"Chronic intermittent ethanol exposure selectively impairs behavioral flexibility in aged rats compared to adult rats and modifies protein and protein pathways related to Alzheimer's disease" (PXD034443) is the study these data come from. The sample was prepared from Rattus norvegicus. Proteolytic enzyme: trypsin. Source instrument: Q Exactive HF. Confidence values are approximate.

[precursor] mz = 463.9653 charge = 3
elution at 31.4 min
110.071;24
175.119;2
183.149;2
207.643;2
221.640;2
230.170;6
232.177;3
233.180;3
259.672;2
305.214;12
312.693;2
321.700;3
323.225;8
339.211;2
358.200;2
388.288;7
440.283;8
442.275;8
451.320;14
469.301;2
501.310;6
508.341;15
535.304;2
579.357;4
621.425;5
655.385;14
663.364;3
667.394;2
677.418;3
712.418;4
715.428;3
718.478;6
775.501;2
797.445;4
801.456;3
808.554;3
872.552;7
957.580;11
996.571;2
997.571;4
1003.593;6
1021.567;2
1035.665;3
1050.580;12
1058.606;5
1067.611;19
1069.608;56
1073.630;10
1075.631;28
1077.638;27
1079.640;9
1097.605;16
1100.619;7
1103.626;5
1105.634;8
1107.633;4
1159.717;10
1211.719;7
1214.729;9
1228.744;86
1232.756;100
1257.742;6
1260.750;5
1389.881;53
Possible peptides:
1) (tmtpro)-GRPGPLGK(tmtpro), 90%
Modified residues: a TMTpro tag on the N-terminus and a TMTpro tag on K8
Chemical formula: C50[13C]14H110N14[15N]4O15
Matched intensity: 19%
Backbone bonds with an ion: 6 of 7
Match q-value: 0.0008
Observed mass: 1388.874 Da
Residues whose order the peaks leave open: G1-R2
Peak labels: parent 1389.88, y(2) 508.34, y(1) 451.32, b(4)-17 655.39, whole tag 305.21, y(6) 872.55, b(2)-17 501.31, y(4) 718.48, y(3) 621.43, y(5) 775.50, b(2)^2+ 259.67